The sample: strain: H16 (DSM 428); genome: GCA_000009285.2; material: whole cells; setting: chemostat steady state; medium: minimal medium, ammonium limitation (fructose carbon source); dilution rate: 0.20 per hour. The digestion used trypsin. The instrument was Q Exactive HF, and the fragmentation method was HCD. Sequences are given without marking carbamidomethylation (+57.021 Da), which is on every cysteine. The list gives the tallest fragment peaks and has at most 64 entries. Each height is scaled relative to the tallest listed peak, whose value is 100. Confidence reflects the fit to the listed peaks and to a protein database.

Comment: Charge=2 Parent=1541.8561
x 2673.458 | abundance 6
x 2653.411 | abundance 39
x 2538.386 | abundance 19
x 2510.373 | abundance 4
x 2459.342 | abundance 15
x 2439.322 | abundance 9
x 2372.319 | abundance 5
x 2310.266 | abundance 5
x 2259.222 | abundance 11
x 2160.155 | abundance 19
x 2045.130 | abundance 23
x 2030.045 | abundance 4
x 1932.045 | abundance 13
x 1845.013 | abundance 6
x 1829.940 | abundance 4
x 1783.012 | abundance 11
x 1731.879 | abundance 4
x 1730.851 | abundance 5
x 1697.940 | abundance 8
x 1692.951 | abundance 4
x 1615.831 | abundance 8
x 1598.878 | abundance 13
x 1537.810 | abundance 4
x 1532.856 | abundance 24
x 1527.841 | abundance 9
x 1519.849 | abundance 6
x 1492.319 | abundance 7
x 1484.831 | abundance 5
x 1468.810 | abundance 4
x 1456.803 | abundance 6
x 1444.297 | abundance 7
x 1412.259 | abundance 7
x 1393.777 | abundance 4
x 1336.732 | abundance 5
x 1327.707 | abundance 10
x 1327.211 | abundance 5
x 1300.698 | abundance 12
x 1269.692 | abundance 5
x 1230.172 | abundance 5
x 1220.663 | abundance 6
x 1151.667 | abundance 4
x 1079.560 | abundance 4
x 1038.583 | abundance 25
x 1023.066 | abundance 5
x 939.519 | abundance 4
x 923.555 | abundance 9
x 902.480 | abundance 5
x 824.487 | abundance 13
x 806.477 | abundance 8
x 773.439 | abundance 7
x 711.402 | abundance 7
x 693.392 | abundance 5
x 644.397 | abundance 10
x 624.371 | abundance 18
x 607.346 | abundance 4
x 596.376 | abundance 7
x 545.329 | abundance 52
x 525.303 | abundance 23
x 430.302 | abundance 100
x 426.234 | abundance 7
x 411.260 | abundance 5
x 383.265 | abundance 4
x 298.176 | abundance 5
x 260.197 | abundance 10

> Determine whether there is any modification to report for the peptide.
Yes: deamidation on N25.

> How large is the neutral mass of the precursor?
In daltons, 3081.698, from (m/z − 1.00728) × 2.

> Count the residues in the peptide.
A total of 29 residues.

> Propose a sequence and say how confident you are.
  VPTINVSLVDLSFVAARPTTVEEVN(+0.98)GILK: firm

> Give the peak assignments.
260.197 y2 | 298.176 b3 | 383.265 a4 | 411.260 b4 | 426.234 internal PTIN | 430.302 y4 | 525.303 b5 | 545.329 y5 | 596.376 a6 | 607.346 b6-NH3 | 624.371 b6 | 644.397 y6 | 693.392 b7-H2O | 711.402 b7 | 773.439 y7 | 806.477 b8-H2O | 824.487 b8 | 902.480 y8 | 923.555 b9 | 1023.066 y19²⁺ | 1038.583 b10 | 1151.667 b11 | 1230.172 y23²⁺ | 1269.692 b24²⁺ | 1300.698 y12 | 1327.211 b25²⁺ | 1327.707 b25²⁺+i | 1336.732 y25²⁺ | 1412.259 b27²⁺ | 1456.803 y13 | 1468.810 b28²⁺ | 1484.831 b14 | 1492.319 y28²⁺ | 1527.841 y14 | 1532.856 prec-H2O²⁺ | 1598.878 y15 | 1697.940 y16 | 1783.012 b17 | 1845.013 y17 | 1932.045 y18 | 2045.130 y19 | 2160.155 y20 | 2259.222 y21 | 2310.266 b22 | 2372.319 y22 | 2439.322 b23 | 2459.342 y23 | 2510.373 a24 | 2538.386 b24 | 2653.411 b25

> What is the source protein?
Glyceraldehyde-3-phosphate dehydrogenase, chromosomal (cbbGC, P50321), residues 237 to 265 (shared; other genes: 1).

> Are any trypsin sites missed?
Zero missed sites.

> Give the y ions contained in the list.
y2, y4, y5, y6, y7, y8, y12, y13, y14, y15, y16, y17, y18, y19, y20, y21, y22, y23, y25 and y28.